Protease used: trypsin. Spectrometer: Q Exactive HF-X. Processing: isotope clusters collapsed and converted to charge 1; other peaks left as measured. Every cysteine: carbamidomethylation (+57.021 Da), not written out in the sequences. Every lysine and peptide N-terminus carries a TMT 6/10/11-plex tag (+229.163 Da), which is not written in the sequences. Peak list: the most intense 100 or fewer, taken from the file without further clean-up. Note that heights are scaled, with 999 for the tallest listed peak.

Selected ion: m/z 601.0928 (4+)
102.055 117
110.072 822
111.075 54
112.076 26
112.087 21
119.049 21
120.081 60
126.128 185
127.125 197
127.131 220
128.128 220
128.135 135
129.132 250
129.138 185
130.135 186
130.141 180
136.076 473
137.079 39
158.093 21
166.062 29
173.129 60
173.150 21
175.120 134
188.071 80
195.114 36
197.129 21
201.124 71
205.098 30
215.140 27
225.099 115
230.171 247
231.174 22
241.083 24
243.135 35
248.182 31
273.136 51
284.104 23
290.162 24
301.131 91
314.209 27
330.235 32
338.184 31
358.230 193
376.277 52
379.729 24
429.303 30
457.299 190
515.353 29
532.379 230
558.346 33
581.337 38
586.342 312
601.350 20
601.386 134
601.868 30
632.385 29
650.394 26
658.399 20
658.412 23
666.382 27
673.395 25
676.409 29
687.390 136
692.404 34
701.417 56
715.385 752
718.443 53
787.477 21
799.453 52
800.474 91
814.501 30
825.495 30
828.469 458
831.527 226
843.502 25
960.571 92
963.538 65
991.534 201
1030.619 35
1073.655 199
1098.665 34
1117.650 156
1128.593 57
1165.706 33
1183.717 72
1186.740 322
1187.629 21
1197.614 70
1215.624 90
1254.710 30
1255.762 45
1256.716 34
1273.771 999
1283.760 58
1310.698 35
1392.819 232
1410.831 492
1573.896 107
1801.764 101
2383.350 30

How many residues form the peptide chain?
16 residues.

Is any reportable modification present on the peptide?
No, none.

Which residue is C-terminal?
Residue: arginine (R).

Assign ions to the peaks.
immonium E 102.055, immonium H 110.072, immonium H iso1 111.075, immonium R-NH3 112.087, reporter 126.128, reporter 127.125, reporter 127.131, reporter 128.128, reporter 128.135, reporter 129.132, reporter 129.138, reporter 130.135, reporter 130.141, immonium Y 136.076, immonium Y iso1 137.079, y(1)-NH3 158.093, int SL-CO 173.129, y(1) 175.120, int SL 201.124, int EL-CO 215.140, int HS 225.099, tag ion 230.171, tag ion iso1 231.174, int EL 243.135, int YH-CO 273.136, int YH 301.131, int SLL 314.209, a(1) 330.235, int HSL 338.184, b(1) 358.230, a(2) 429.303, b(2) 457.299, y(2)-NH3 515.353, y(2) 532.379, a(3) 558.346, b(3) 586.342, a(4) 687.390, y(4)-NH3 701.417, b(4) 715.385, y(4) 718.443, a(5) 800.474, y(5)-NH3 814.501, b(5) 828.469, y(5) 831.527, y(6) 960.571, a(6) 963.538, b(6) 991.534, y(7) 1073.655, b(7) 1128.593, y(8) 1186.740, a(8) 1187.629, b(8)-H2O 1197.614, b(8) 1215.624, y(9)-H2O 1255.762, y(9) 1273.771, b(9)-H2O 1310.698, y(10)-H2O 1392.819, y(10) 1410.831, y(11) 1573.896

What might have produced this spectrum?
{"QVEELYHSLLELGEKR": 0.99}

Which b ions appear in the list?
b1, b2, b3, b4, b5, b6, b7 and b8.